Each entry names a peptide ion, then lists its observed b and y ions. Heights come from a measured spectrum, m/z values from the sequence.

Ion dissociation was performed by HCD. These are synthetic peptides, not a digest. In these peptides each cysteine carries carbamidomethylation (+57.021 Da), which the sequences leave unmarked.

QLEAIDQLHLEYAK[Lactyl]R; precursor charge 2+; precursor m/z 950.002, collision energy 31
175.119;1.000 y1
242.150;0.288 b2
371.193;0.099 b3
375.235;0.050 y2
442.230;0.219 b4
446.272;0.108 y3
494.764;0.043 y7^2+
555.314;0.011 b5
609.336;0.402 y4
645.838;0.008 b11^2+
670.341;0.069 b6
672.849;0.235 y10^2+
729.391;0.118 y11^2+
738.378;0.496 y5
764.910;0.151 y12^2+
798.399;0.055 b7
829.431;0.140 y13^2+
851.462;0.443 y6
862.946;0.041 b14^2+
885.973;0.137 y14^2+
988.521;0.583 y7
1048.542;0.054 b9
1101.605;0.140 y8
1229.664;0.153 y9
1290.669;0.015 b11
1344.691;0.312 y10
1457.775;0.172 y11
1528.812;0.042 y12
1657.854;0.057 y13
1724.885;0.005 b14

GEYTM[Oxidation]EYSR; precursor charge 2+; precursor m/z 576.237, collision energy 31
175.119;0.512 y1
187.071;0.768 b2
262.151;0.279 y2
350.135;0.249 b3
351.150;0.092 y5^2+
401.674;0.285 y6^2+
425.214;0.501 y3
451.182;0.078 b4
483.205;0.242 y7^2+
554.257;0.891 y4
598.218;0.046 b5
701.292;0.907 y5
727.260;0.010 b6
802.340;1.000 y6
965.403;0.528 y7
977.356;0.009 b8

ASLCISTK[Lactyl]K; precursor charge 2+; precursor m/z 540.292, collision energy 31
147.113;0.171 y1
159.076;0.316 b2
272.160;0.080 b3
324.700;0.016 y5^2+
347.229;0.185 y2
432.191;0.021 b4
448.277;0.224 y3
535.309;1.000 y4
648.393;0.838 y5
733.355;0.006 b7
808.423;0.009 y6

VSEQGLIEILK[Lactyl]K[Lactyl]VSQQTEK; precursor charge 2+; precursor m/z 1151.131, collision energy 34
147.113;0.130 y1
187.108;0.103 b2
276.155;0.089 y2
316.150;0.055 b3
377.203;0.249 y3
444.209;0.066 b4
501.230;0.096 b5
505.262;0.236 y4
610.330;0.101 y9^2+
614.314;0.232 b6
633.320;0.155 y5
720.352;1.000 y6
727.398;0.087 b7
819.421;0.460 y7
856.441;0.100 b8
1019.537;0.508 y8
1082.609;0.036 b10
1219.653;0.324 y9
1332.737;0.352 y10
1445.821;0.148 y11
1574.864;0.255 y12
1687.948;0.096 y13

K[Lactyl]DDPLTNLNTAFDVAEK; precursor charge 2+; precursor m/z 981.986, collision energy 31
147.113;0.230 y1
276.155;0.161 y2
316.150;0.317 b2
347.193;0.367 y3
431.177;1.000 b3
446.261;0.294 y4
485.248;0.001 b8^2+
528.230;0.119 b4
542.269;0.010 b9^2+
561.288;0.234 y5
611.309;0.005 y11^2+
628.312;0.021 b11^2+
641.314;0.176 b5
661.833;0.012 y12^2+
701.846;0.007 b12^2+
708.356;0.213 y6
742.362;0.153 b6
759.360;0.060 b13^2+
766.901;0.121 y14^2+
779.393;0.150 y7
856.405;0.068 b7
880.441;0.189 y8
969.489;0.060 b8
994.484;0.397 y9
1083.532;0.021 b9
1107.568;0.195 y10
1184.579;0.026 b10
1221.611;0.300 y11
1322.659;0.247 y12
1402.685;0.003 b12
1435.743;0.061 y13
1532.796;0.165 y14
1647.822;0.030 y15
1762.849;0.012 y16
1816.860;0.003 b16